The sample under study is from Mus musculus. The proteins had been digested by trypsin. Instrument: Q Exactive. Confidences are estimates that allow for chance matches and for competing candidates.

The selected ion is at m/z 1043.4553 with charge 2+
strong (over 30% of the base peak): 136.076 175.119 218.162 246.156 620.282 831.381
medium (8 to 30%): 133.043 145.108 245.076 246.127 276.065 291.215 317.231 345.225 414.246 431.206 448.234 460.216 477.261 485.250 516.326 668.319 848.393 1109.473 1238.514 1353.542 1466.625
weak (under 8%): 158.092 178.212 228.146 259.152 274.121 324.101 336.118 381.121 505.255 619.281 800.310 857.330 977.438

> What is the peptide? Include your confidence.
1. [iTRAQ4plex]-TVC[Carbamidomethyl]DIDEYDYGYC[Carbamidomethyl]IR	0.99

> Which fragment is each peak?
- 175.119: y1
- 448.234: y3
- 668.319: y5
- 831.381: y6
- 1109.473: y8
- 1238.514: y9
- 1353.542: y10
- 1466.625: y11
- 246.156: b1
- 345.225: b2
- 505.255: b3
- 620.282: b4
- 848.393: b6
- 977.438: b7
- 158.092: y1-17
- 431.206: y3-17
- 218.162: a1
- 317.231: a2
- 477.261: a3
- 245.076: DE internal
- 246.127: C[Carbamidomethyl]I-28 internal
- 274.121: C[Carbamidomethyl]I internal
- 276.065: C[Carbamidomethyl]D internal
- 324.101: YC[Carbamidomethyl] internal
- 336.118: DYG internal
- 381.121: GYC[Carbamidomethyl] internal
- 133.043: imm C(cam)
- 136.076: imm Y
- 145.108: intact tag